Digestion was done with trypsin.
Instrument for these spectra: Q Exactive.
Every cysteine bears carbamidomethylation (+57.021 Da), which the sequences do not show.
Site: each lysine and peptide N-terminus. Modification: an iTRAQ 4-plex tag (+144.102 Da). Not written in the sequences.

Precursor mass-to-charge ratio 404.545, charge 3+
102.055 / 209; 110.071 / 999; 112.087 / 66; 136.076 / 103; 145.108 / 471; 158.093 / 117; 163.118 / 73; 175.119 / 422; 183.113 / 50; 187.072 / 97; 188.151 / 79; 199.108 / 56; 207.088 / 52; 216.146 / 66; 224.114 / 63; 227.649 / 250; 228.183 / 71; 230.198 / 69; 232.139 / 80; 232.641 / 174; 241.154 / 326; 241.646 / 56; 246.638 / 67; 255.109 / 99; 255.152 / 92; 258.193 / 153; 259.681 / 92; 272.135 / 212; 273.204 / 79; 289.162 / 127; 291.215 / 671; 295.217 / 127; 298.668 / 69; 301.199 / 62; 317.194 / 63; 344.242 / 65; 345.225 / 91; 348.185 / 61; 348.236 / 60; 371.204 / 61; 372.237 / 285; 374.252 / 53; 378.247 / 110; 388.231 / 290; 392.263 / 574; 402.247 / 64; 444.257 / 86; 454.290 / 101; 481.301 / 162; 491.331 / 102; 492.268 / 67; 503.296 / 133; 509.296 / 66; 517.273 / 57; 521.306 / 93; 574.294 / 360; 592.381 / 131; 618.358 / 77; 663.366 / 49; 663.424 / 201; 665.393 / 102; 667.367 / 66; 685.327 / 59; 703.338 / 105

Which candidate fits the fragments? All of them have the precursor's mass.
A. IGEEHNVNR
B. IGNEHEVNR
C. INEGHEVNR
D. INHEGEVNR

Candidate D.

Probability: 99%
Annotation:
- 110.071: imm(H)
- 145.108: whole tag
- 175.119: y1
- 574.294: y5
- 388.231: y3
- 372.237: b2
- 272.135: y2-NH3
- 102.055: imm(E)
- 481.301: a3
- 258.193: b1
- 289.162: y2
- 158.093: y1-NH3
- 703.338: y6
- 187.072: internal EG
- 255.152: b3^2
- 230.198: a1
- 492.268: b3-NH3
- 246.638: b3-NH3^2
- 509.296: b3
- 112.087: imm(R-NH3)
- 344.242: a2
- 371.204: y3-NH3
- 348.185: b5^2
- 685.327: y6-H2O
- 517.273: y4